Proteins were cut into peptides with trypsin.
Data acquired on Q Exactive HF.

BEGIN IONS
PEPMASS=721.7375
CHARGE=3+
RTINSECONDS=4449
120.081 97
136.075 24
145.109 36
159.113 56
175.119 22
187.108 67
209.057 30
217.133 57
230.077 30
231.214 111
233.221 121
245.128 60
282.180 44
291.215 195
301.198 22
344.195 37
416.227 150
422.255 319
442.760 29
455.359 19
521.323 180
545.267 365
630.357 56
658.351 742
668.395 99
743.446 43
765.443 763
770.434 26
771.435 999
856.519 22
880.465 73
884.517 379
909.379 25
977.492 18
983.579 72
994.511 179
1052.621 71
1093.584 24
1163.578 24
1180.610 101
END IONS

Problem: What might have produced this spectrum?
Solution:
#1 [iTRAQ4plex]-GVDEILLVSVNDPFVMK[iTRAQ4plex]	99%

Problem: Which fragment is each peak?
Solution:
| m/z | ion |
|---|---|
| 120.081 | imm(F) |
| 145.109 | tag ion |
| 159.113 | int. VS-CO |
| 187.108 | int. VS |
| 217.133 | int. PF-CO |
| 230.077 | int. ND |
| 245.128 | int. PF |
| 291.215 | y1 |
| 301.198 | b2 |
| 344.195 | int. PFV |
| 416.227 | b3 |
| 422.255 | y2 |
| 521.323 | y3 |
| 545.267 | b4 |
| 630.357 | a5 |
| 658.351 | b5 |
| 668.395 | y4 |
| 765.443 | y5 |
| 771.435 | b6 |
| 856.519 | a7 |
| 880.465 | y6 |
| 884.517 | b7 |
| 977.492 | y7-NH3 |
| 983.579 | b8 |
| 994.511 | y7 |
| 1093.584 | y8 |
| 1163.578 | y9-NH3 |
| 1180.610 | y9 |

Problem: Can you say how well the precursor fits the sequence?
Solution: With a calculated m/z of 721.7373, the error comes to +0.3 ppm.

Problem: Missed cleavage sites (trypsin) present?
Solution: No site was missed.

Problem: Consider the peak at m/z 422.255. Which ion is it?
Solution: m/z 422.255 represents y2, namely the last 2 residues (MK), charge 1+.

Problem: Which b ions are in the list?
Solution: b2, b3, b4, b5, b6, b7 and b8.